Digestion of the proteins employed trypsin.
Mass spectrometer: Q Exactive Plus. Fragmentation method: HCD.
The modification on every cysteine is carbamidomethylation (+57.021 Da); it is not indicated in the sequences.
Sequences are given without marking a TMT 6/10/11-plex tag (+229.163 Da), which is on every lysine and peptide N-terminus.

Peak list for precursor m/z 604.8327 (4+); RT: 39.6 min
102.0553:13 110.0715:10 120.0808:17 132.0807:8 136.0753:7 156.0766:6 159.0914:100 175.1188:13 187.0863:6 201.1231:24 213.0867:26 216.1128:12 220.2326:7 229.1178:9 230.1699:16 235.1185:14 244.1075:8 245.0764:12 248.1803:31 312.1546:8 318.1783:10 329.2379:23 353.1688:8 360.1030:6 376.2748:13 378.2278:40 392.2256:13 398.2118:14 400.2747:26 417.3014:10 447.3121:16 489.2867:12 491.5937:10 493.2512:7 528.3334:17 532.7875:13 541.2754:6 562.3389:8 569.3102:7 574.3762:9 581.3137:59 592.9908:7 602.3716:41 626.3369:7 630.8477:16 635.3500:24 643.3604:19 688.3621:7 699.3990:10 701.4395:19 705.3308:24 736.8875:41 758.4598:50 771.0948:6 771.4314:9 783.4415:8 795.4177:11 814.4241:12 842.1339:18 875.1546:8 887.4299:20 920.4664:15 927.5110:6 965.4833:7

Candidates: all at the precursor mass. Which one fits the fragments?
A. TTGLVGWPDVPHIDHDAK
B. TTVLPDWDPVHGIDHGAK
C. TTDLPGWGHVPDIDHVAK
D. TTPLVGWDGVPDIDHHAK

Final answer: A, TTGLVGWPDVPHIDHDAK. Matched b and y ions stand at 16 for A, 2 for B, 2 for C and 5 for D.

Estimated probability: 0.99
Annotation:
110.0715  imm. H
159.0914  imm. W
201.1231  int(ID-CO)
213.0867  int(PD)
216.1128  int(GW-CO)
229.1178  int(ID)
230.1699  tag ion
235.1185  int(PH)
244.1075  int(GW)
312.1546  int(PDV)
376.2748  y1
447.3121  y2
489.2867  b3
491.5937  y11(3+)
532.7875  y7(2+)
562.3389  y3
574.3762  a4
581.3137  y8(2+)
602.3716  b4
630.8477  y9(2+)
688.3621  y10(2+)
699.3990  y4
701.4395  b5
736.8875  y11(2+)
758.4598  b6
814.4241  y5
927.5110  y6